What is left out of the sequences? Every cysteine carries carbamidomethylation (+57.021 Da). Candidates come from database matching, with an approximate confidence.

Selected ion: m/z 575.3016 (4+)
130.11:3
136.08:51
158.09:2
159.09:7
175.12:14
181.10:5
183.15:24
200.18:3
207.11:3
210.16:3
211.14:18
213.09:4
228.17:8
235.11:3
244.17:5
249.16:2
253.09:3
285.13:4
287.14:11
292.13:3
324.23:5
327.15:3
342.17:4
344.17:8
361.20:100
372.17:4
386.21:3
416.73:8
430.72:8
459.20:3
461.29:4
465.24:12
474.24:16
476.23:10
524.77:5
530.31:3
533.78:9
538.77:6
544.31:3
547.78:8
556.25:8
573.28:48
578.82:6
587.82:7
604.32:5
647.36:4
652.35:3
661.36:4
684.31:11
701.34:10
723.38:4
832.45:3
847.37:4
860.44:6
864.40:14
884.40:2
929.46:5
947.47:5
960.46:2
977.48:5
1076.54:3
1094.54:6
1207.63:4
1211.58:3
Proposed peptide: KVPLLHN(deam)FHSFLYQPDWR (near certain)
PTMs: deamidation on N7 | Calculated monoisotopic mass: 2297.1746 Da | Error: +1.2 ppm | Explained intensity: 72% | Backbone bonds with an ion: 10 of 17 | Protein: Squalene synthase (FDFT1, P37268) | Protein's organism: Homo sapiens | Order not fixed by the main ion series: K1-V2, P3-H9
Annotation:
m/z 361.20: y2
m/z 136.08: imm(Y)
m/z 573.28: y4
m/z 211.14: b2-NH3
m/z 864.40: y6
m/z 175.12: y1
m/z 684.31: y5-NH3
m/z 287.14: y4²⁺
m/z 476.23: y3
m/z 701.34: y5
m/z 344.17: y2-NH3
m/z 228.17: b2
m/z 556.25: y4-NH3
m/z 159.09: imm(W)
m/z 587.82: b10²⁺
m/z 578.82: b10-H2O²⁺
m/z 977.48: y7
m/z 324.23: int(PLL)
m/z 847.37: y6-NH3
m/z 285.13: int(FH)
m/z 372.17: int(FHS)
m/z 723.38: int(PLLHN(deam)F)
m/z 661.36: b11²⁺
m/z 213.09: int(PD)
m/z 461.29: int(PLLH)
m/z 342.17: y5-H2O²⁺
m/z 210.16: b2-H2O
m/z 544.31: b9²⁺
m/z 207.11: int(SF-CO)
m/z 235.11: int(SF)
m/z 200.18: a2
m/z 652.35: b11-H2O²⁺
m/z 1211.58: y9
m/z 459.20: y3-NH3
m/z 1076.54: y17-H2O²⁺
m/z 253.09: int(HN(deam))
m/z 292.13: int(YQ)
m/z 960.46: y7-NH3
m/z 158.09: y1-NH3

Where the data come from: The sample was obtained from Homo sapiens. Sample details: clinical group: histologically normal; time: fetal; material: ovary; extract: SDS-PAGE gel protein fractionation; method: gel fractionation, LTQ Orbitrap Velos; fraction: 15. The digest was prepared with trypsin. Precursor fragmentation: HCD.